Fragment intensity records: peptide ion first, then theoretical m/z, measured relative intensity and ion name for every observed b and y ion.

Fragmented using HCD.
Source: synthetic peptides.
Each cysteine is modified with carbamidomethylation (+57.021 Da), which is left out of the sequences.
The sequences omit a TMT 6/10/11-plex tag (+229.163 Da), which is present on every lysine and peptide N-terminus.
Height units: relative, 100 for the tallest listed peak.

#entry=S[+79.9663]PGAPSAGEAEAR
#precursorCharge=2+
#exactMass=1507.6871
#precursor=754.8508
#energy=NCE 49
# m/z	Abundance	ion
175.119	80	y1
246.156	100	y2
397.169	26	b1
446.236	33	y4
551.243	8	b3
575.278	4	y5
622.280	16	b4
632.300	9	y6
703.337	9	y7
790.369	10	y8
887.422	25	y9
958.459	5	y10
1015.480	7	y11
1112.533	17	y12
$$$$

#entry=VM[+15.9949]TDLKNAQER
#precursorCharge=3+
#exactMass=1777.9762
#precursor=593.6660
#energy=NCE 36
# m/z	Abundance	ion
175.119	58	y1
304.162	6	y2
329.239	19	b1
432.220	4	y3
503.257	12	y4
544.325	100	y7 2+
581.849	10	b6 2+
601.838	54	y8 2+
617.300	10	y5
638.870	10	b7 2+
652.362	18	y9 2+
674.389	8	b8 2+
692.349	15	b4
738.418	10	b9 2+
802.940	19	b10 2+
805.433	6	b5
1450.752	3	y10
$$$$

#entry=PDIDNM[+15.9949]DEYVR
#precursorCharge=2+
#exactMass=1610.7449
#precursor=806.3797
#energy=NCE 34
# m/z	Abundance	ion
175.119	61	y1
274.187	6	y2
437.251	34	y3
442.250	100	b2
555.334	20	b3
566.293	92	y4
670.361	69	b4
681.320	9	y5
784.404	21	b5
931.439	3	b6
942.399	13	y7
1046.466	10	b7
1057.426	3	y8
1170.510	6	y9
1175.509	8	b8
1437.641	4	b10
$$$$

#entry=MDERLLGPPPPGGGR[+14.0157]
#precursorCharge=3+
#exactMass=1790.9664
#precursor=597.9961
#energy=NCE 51
# m/z	Abundance	ion
189.135	74	y1
229.130	29	y5 2+
246.156	5	y2
277.656	20	y6 2+
303.178	7	y3
326.182	11	y7 2+
360.199	17	y4
361.211	35	b1
381.194	68	b4 2+
437.736	13	b5 2+
457.252	57	y5
476.238	100	b2
494.278	12	b6 2+
522.789	80	b7 2+
554.305	48	y6
571.315	9	b8 2+
605.280	34	b3
619.842	2	b9 2+
651.357	31	y7
658.875	3	y13 2+
748.410	10	y8
761.381	5	b4
802.427	2	b14 2+
805.432	14	y9
874.465	2	b5
918.516	5	y10
$$$$

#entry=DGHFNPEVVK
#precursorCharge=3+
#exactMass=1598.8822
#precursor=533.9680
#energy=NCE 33
# m/z	Abundance	ion
270.142	32	b3 2+
343.677	25	b4 2+
345.197	5	b1
376.276	58	y1
400.698	100	b5 2+
400.758	37	y5 2+
402.219	11	b2
449.224	14	b6 2+
457.779	2	y6 2+
475.344	77	y2
513.746	35	b7 2+
539.278	72	b3
563.280	4	b8 2+
574.413	71	y3
686.346	17	b4
800.389	33	b5
800.508	44	y5
914.551	5	y6
$$$$

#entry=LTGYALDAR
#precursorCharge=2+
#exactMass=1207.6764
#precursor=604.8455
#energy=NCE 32
# m/z	Abundance	ion
175.119	9	y1
246.156	100	y2
343.254	13	b1
361.183	1	y3
383.198	6	y7 2+
444.302	5	b2
501.323	3	b3
664.387	12	b4
708.367	1	y6
735.424	16	b5
765.389	3	y7
848.508	8	b6
866.437	13	y8
963.535	76	b7
1034.572	4	b8
$$$$

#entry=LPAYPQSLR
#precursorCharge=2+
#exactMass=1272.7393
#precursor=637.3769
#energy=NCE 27
# m/z	Abundance	ion
175.119	10	y1
288.203	1	y2
343.254	100	b1
466.253	3	y8 2+
511.344	3	b3
600.346	4	y5
674.407	7	b4
931.500	33	y8
1099.635	1	b8
$$$$

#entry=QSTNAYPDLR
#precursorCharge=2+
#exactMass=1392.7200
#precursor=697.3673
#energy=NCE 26
# m/z	Abundance	ion
175.119	6	y1
288.203	100	y2
358.229	6	b1
445.261	2	b2
500.283	2	y4
546.308	2	b3
660.351	2	b4
663.346	1	y5
731.389	6	b5
894.452	13	b6
949.474	2	y8
1036.506	5	y9
1106.532	60	b8
1219.616	2	b9
$$$$

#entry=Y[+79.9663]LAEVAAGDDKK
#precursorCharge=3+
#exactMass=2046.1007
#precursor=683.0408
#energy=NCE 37
# m/z	Abundance	ion
367.270	100	y2 2+
376.276	71	y1
424.784	90	y3 2+
473.200	48	b1
482.297	5	y4 2+
510.808	22	y5 2+
581.845	37	y7 2+
586.284	26	b2
631.379	32	y8 2+
657.321	36	b3
695.901	17	y9 2+
731.419	23	y10 2+
733.534	13	y2
786.364	51	b4
787.961	23	y11 2+
848.561	8	y3
885.432	34	b5
956.469	20	b6
1020.609	17	y5
1027.506	11	b7
1091.646	9	y6
1162.683	17	y7
1199.555	14	b9
1314.582	16	b10
$$$$

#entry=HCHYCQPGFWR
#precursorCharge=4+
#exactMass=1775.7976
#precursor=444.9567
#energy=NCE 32
# m/z	Abundance	ion
175.119	43	y1
184.118	3	b1 2+
254.637	9	y3 2+
276.466	4	b4 3+
329.809	8	b5 3+
331.674	34	y5 2+
332.663	76	b3 2+
361.198	92	y2
367.229	15	b1
372.495	6	b6 3+
414.195	58	b4 2+
494.210	73	b5 2+
508.267	82	y3
527.260	19	b2
558.239	54	b6 2+
565.288	100	y4
635.276	4	b8 2+
662.341	52	y5
664.319	39	b3
827.382	13	b4
987.413	2	b5
$$$$

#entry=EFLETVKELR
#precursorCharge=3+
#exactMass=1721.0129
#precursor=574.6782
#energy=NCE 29
# m/z	Abundance	ion
175.119	11	y1
288.203	36	y2
359.213	3	b1
487.813	16	y6 2+
506.281	2	b2
619.365	2	b3
653.395	10	b7 2+
682.411	6	y9 2+
717.916	100	b8 2+
748.408	9	b4
774.458	24	b9 2+
849.456	2	b5
$$$$